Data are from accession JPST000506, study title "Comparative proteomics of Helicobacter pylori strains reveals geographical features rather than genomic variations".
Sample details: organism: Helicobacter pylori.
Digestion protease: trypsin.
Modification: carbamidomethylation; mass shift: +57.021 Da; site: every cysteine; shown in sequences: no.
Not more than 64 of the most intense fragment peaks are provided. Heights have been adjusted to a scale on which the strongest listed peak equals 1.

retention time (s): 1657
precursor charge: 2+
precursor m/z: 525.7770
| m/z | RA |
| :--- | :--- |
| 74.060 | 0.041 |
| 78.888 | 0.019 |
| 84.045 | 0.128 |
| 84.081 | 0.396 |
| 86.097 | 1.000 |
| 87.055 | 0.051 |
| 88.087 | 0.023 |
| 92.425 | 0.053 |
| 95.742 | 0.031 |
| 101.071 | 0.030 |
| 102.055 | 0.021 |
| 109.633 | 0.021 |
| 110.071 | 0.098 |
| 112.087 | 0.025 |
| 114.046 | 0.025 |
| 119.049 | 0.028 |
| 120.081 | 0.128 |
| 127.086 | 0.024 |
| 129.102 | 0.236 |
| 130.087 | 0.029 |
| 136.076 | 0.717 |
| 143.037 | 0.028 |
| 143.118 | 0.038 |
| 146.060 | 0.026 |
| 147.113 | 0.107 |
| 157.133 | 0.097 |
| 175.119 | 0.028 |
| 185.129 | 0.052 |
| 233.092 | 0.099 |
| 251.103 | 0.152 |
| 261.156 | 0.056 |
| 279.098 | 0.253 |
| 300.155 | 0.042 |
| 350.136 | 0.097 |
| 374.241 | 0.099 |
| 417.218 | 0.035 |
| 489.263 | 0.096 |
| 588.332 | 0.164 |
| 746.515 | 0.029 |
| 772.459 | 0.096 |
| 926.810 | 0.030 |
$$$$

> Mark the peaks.
- 147.113: y1
- 261.156: y3
- 374.241: y4
- 489.263: y5
- 588.332: y6
- 772.459: y8
- 279.098: b2
- 350.136: b3
- 129.102: y1-H2O
- 130.087: y1-NH3
- 251.103: a2
- 157.133: internal AI-CO
- 185.129: internal AI
- 300.155: internal DAI
- 84.081: immonium K-NH3
- 86.097: immonium L/I
- 136.076: immonium Y

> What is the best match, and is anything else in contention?
YDAIVDLGGK
Posterior probability: 0.99
Also possible: none close

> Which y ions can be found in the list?
y1, y3, y4, y5, y6 and y8.